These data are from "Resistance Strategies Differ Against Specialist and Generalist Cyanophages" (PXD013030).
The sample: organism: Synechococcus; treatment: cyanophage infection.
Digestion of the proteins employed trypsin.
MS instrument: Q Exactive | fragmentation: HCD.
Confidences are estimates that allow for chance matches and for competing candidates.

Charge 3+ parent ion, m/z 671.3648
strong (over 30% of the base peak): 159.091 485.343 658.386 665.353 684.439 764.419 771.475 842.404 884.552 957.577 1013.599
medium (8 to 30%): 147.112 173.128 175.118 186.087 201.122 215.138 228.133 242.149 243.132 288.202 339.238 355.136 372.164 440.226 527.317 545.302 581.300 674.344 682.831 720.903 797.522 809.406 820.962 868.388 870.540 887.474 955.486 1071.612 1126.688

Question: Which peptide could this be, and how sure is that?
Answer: {"QGWISGEQLESLAQPLKK": "99%"}

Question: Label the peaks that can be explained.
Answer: [(147.112, "y1"), (159.091, "immonium W"), (173.128, "int IS-CO"), (186.087, "b2"), (201.122, "int IS"), (215.138, "int LE-CO"), (242.149, "int QL"), (243.132, "int LE"), (339.238, "int PLK"), (355.136, "b3-NH3"), (372.164, "b3"), (485.343, "y4"), (665.353, "parent-H2O+++"), (684.439, "y6"), (720.903, "y13++"), (764.419, "y14++"), (797.522, "y7"), (820.962, "y15++"), (868.388, "b8-H2O"), (884.552, "y8"), (1013.599, "y9"), (1126.688, "y10")]

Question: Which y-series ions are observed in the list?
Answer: y1, y4, y6, y7, y8, y9, y10, y13, y14 and y15.

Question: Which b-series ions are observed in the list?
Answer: b2 and b3.

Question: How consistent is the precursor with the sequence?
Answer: The calculated m/z is 671.3652, so the error is -0.6 ppm.